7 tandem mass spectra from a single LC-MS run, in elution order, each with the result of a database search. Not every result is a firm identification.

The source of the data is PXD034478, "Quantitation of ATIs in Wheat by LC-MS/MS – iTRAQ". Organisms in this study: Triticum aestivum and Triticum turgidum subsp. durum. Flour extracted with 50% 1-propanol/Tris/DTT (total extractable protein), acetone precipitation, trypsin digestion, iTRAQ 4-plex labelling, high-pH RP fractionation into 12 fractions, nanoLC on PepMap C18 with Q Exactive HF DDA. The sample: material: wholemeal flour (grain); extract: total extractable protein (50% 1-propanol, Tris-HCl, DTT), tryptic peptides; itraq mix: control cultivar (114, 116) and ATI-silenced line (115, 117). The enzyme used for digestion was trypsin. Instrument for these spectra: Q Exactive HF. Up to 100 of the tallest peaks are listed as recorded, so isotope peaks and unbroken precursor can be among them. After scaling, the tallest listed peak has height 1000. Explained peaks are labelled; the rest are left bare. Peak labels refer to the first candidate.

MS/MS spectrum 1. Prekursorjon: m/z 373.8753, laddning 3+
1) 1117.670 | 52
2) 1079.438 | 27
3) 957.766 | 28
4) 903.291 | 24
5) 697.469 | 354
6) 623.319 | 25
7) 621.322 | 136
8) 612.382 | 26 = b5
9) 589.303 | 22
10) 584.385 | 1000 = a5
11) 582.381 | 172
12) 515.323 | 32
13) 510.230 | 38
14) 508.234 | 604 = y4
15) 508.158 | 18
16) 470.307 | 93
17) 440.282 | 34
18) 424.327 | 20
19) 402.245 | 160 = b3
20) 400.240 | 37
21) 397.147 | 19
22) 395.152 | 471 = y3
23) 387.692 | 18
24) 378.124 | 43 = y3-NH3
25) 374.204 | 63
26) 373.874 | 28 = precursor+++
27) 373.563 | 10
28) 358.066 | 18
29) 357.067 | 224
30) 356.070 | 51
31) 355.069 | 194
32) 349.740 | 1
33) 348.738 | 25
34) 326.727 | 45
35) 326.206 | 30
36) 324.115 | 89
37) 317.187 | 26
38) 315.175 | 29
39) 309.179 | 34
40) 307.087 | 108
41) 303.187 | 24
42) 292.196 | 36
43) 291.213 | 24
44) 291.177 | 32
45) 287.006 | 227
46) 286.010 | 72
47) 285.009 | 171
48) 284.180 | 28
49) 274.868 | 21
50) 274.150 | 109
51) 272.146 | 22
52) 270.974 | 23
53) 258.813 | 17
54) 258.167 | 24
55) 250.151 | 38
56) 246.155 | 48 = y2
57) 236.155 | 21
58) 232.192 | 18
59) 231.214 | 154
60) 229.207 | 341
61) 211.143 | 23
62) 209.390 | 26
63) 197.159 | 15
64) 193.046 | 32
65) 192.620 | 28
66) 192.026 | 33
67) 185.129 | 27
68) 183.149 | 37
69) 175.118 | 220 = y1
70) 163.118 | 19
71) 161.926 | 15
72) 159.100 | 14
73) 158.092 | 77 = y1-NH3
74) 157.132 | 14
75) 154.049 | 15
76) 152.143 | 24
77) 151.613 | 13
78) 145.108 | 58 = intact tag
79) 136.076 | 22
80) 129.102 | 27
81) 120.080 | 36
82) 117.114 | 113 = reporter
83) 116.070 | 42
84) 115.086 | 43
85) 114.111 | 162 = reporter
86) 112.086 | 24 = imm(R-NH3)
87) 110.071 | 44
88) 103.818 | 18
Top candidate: (itraq4)-GLSLPLC(mmts)AR, probable, 85% or none of these, unlikely, 15%
Share of listed intensity explained: 43%; Organism: Triticum turgidum; Measured neutral mass: 1118.604 Da

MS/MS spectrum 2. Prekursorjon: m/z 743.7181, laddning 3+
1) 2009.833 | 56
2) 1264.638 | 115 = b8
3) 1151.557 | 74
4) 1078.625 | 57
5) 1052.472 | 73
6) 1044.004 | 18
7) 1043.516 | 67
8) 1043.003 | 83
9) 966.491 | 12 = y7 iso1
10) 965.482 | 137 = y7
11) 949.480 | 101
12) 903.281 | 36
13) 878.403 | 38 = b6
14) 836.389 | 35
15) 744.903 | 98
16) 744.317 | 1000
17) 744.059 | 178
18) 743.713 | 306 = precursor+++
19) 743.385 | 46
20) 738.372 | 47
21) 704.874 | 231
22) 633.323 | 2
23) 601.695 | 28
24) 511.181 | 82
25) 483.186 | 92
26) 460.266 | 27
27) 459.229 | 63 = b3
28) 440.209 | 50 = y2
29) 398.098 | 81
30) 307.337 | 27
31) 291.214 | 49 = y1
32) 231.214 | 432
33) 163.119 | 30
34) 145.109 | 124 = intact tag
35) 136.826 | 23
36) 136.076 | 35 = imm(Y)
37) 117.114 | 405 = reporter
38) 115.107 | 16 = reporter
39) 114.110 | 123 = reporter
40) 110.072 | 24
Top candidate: (itraq4)-NAEYQQNK(itraq4)PTDIVC(mmts)K(itraq4), probable, 90%
Share of listed intensity explained: 33%; Measured neutral mass: 2228.132 Da

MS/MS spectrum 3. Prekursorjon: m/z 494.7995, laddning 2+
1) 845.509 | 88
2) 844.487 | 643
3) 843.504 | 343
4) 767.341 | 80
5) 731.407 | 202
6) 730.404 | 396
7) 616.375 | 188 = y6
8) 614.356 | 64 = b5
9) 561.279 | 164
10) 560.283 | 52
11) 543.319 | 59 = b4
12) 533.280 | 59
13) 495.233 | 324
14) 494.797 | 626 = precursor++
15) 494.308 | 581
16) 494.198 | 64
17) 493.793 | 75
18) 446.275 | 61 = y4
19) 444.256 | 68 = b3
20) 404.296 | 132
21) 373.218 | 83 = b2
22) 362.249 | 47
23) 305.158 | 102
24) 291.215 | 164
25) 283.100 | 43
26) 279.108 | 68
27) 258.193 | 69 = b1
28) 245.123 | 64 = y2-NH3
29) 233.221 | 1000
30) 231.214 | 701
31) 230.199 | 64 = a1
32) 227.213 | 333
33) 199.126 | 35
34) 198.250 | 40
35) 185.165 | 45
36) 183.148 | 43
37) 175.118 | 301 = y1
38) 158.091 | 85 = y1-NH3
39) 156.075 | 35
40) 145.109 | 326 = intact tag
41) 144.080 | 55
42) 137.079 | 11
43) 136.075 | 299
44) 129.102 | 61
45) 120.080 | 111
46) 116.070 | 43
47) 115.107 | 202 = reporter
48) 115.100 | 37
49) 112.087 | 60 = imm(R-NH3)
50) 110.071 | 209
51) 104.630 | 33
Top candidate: (itraq4)-LDAVALSR, probable, 85% or none of these, unlikely, 15%
Share of listed intensity explained: 26%; Measured neutral mass: 987.584 Da

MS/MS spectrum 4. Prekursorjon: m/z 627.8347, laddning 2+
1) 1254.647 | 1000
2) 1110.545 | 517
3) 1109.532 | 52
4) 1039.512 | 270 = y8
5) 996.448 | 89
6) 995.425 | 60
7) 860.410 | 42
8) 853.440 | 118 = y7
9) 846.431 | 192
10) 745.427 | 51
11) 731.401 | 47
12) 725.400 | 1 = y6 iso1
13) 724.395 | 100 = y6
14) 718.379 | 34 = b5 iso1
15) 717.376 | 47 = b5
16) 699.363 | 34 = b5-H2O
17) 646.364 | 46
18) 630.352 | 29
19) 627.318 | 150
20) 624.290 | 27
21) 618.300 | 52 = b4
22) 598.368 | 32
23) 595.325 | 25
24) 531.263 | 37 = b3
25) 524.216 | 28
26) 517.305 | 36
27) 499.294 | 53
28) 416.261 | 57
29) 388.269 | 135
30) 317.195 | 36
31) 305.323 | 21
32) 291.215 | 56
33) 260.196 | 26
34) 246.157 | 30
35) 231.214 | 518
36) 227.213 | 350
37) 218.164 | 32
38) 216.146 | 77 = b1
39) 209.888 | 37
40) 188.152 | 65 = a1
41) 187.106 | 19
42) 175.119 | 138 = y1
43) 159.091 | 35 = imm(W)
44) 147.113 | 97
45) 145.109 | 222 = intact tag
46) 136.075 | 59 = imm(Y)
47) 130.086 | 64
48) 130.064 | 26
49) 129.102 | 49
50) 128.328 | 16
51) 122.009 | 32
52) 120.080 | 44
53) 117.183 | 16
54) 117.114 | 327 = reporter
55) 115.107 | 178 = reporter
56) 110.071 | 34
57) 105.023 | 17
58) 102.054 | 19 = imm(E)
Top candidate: (itraq4)-AWESVVYTR, probable, 85% or none of these, unlikely, 15%
Share of listed intensity explained: 30%; Measured neutral mass: 1253.655 Da

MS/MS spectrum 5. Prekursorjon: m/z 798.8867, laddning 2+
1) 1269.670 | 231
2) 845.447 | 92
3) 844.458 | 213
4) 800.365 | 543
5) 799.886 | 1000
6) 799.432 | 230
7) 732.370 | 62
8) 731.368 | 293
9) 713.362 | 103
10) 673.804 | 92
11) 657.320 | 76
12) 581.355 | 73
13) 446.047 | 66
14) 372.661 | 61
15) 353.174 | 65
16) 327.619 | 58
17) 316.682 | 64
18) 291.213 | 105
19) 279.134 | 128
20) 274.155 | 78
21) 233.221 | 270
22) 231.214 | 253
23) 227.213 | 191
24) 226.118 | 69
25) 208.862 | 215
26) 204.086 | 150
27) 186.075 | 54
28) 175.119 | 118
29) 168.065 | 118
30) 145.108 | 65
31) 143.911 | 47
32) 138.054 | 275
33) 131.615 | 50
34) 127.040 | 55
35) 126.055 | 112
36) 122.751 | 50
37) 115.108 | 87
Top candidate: not identified
Measured neutral mass: 1595.759 Da

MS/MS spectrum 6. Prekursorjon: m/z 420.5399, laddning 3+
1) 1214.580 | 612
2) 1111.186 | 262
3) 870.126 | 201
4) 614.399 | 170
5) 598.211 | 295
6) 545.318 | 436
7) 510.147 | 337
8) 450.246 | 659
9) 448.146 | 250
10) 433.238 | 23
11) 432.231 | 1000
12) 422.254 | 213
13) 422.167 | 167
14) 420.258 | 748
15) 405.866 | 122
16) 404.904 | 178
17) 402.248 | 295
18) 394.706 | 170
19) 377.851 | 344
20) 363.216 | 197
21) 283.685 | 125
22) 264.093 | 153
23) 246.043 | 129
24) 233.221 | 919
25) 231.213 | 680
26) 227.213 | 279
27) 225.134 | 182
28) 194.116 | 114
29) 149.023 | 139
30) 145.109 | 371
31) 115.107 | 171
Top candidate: unknown
Measured neutral mass: 1258.598 Da

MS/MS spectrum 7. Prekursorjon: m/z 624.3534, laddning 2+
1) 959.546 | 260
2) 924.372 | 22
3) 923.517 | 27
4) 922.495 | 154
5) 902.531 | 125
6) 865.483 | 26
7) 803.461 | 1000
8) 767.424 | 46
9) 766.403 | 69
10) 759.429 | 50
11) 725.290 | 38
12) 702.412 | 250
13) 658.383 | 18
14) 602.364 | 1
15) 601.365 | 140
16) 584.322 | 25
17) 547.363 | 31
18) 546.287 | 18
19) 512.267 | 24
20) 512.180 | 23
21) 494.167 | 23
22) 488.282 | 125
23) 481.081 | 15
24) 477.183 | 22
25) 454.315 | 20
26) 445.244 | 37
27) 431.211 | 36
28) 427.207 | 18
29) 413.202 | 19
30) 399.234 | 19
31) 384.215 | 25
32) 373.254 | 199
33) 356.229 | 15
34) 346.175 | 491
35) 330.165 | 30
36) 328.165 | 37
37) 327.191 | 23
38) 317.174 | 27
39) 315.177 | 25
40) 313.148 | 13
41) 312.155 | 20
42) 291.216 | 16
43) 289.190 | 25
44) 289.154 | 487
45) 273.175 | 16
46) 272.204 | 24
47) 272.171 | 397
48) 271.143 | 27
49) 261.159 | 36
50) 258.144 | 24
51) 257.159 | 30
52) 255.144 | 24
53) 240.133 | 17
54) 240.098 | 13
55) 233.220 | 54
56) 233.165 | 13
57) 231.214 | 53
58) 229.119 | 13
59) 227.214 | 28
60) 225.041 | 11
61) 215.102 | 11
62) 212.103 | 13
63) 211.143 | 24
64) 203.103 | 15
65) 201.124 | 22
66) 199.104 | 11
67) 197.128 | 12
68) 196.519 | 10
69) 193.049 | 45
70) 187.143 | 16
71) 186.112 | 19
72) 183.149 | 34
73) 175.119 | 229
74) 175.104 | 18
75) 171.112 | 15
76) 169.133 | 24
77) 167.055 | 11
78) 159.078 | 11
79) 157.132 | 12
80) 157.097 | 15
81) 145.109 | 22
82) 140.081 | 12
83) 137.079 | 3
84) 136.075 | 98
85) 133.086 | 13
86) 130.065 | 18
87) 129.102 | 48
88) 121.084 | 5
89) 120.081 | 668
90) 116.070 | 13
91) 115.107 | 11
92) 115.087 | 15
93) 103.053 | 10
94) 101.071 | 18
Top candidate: no confident match
Measured neutral mass: 1246.692 Da